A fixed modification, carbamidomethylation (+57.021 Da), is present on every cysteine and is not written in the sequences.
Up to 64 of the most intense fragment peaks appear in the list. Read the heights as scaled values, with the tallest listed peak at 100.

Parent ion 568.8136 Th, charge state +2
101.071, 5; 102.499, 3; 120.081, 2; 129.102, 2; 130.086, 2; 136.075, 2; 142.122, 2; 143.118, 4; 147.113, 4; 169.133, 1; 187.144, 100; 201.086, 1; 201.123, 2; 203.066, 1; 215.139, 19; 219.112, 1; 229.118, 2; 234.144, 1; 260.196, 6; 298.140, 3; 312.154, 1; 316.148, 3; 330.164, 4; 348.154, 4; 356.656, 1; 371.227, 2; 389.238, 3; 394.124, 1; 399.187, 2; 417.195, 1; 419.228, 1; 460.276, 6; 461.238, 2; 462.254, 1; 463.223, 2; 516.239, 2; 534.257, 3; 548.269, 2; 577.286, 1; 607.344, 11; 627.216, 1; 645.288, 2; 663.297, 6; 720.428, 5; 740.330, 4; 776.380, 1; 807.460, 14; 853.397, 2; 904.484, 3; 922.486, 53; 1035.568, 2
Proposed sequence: TLDSLFAEIK
Probability: 0.99
Formula: C52H85N11O17; Precursor error: +0.1 ppm; Bonds covered: 9 of 9; Observed mass: 1135.613 Da; Residues the ladder does not order: none
Interpreted peaks: 120.081 = Imm-F | 129.102 = y1-18 | 130.086 = y1-17 | 147.113 = y1 | 187.144 = a2 | 201.086 = internal AE | 201.123 = internal SL | 203.066 = internal DS | 215.139 = b2 | 219.112 = internal FA | 229.118 = internal LD | 260.196 = y2 | 298.140 = internal LDS-18 | 312.154 = b3-18 | 316.148 = internal LDS | 330.164 = b3 | 348.154 = internal FAE | 371.227 = y3-18 | 389.238 = y3 | 399.187 = b4-18 | 417.195 = b4 | 419.228 = internal SLFA | 460.276 = y4 | 461.238 = internal LFAE | 607.344 = y5 | 720.428 = y6 | 807.460 = y7 | 904.484 = y8-18 | 922.486 = y8 | 1035.568 = y9

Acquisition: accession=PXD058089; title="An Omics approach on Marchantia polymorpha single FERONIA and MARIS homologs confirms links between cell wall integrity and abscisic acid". The sample is from Marchantia polymorpha. The digest was prepared with trypsin. The spectra come from Q Exactive Plus, and fragmentation was by HCD.